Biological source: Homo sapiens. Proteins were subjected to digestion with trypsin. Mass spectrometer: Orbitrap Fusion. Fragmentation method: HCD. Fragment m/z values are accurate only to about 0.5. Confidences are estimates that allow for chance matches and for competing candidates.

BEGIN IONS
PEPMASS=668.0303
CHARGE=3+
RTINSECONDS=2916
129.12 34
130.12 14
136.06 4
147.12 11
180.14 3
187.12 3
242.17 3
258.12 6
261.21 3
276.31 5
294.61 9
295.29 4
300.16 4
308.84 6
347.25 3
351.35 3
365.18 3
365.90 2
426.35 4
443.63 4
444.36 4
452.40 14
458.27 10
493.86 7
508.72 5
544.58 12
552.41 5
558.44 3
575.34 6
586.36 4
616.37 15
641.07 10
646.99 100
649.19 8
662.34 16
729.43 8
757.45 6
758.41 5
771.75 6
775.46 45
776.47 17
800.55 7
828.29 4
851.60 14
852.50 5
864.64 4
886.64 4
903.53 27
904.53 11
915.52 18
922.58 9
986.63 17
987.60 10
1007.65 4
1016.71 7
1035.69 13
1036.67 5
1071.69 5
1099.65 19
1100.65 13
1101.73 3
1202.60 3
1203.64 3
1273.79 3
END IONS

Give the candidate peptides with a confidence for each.
VRM(ox)NVLADALKSINNAEK
Assignment confidence: 0.99

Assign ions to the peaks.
{"775.46": "y7", "903.53": "y8", "1099.65": "b10", "915.52": "b8", "986.63": "b9", "776.47": "y7 M+1", "662.34": "p-H2O+++", "616.37": "b5", "452.40": "y8++", "1100.65": "b10 M+1", "544.58": "y10++", "904.53": "y8 M+1", "147.12": "y1", "458.27": "b8++", "987.60": "b9 M+1", "729.43": "b6", "649.19": "b12-H2O++", "493.86": "b9++", "1016.71": "y9", "258.12": "y2-H2O", "575.34": "y5", "757.45": "y7-H2O", "308.84": "b5++", "276.31": "y2", "347.25": "y3", "1202.60": "y11", "1273.79": "y12", "1203.64": "y11 M+1"}

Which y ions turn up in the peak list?
y1, y2, y3, y5, y7, y8, y9, y10, y11 and y12.

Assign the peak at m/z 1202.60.
mz=1202.60; ion=y11; description=the last 11 residues (DALKSINNAEK), charge 1+

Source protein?
Small ribosomal subunit protein uS8 (RPS15A, P62244), residues 2 to 19.